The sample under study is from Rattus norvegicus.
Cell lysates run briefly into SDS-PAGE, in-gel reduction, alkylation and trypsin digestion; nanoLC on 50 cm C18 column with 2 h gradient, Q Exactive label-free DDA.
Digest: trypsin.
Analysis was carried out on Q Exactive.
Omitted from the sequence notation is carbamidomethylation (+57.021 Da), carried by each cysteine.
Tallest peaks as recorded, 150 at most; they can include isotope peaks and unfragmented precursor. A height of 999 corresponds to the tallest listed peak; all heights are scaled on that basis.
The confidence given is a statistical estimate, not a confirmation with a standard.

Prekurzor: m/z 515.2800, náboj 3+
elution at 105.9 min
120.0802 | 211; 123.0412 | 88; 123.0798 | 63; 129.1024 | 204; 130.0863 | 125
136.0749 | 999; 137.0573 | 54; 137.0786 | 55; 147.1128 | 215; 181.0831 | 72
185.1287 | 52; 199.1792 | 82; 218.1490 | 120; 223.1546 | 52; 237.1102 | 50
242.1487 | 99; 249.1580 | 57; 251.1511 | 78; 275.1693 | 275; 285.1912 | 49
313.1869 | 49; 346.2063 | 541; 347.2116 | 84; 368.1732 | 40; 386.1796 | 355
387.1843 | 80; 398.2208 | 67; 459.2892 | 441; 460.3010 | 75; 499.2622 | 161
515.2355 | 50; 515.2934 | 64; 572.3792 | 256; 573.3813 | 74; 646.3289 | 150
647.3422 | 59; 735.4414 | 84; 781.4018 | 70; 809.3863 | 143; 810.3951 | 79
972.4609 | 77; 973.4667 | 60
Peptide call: TFHIFYYLIAGAK
Estimated confidence: 0.99
Mods: none; Elemental formula: C78H110N16O17; Calculated monoisotopic mass: 1542.8235 Da; Mass error: -3.4 ppm; Share of listed intensity explained: 84%; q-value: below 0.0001; Neutral mass: 1542.818 Da
Fragment matches:
120.08 → Imm-F
129.10 → y1-H2O
130.09 → y1-NH3
136.07 → Imm-Y
137.08 → Imm-Y isotope
147.11 → y1
185.13 → int IA
218.15 → y2
242.15 → int IAG
275.17 → y3
313.19 → int IAGA
346.21 → y4
347.21 → y4 isotope
368.17 → b3-H2O
386.18 → b3
387.18 → b3 isotope
459.29 → y5
499.26 → b4
572.38 → y6
573.38 → y6 isotope
646.33 → b5
735.44 → y7
781.40 → a6
809.39 → b6
810.40 → b6 isotope
972.46 → b7
973.47 → b7 isotope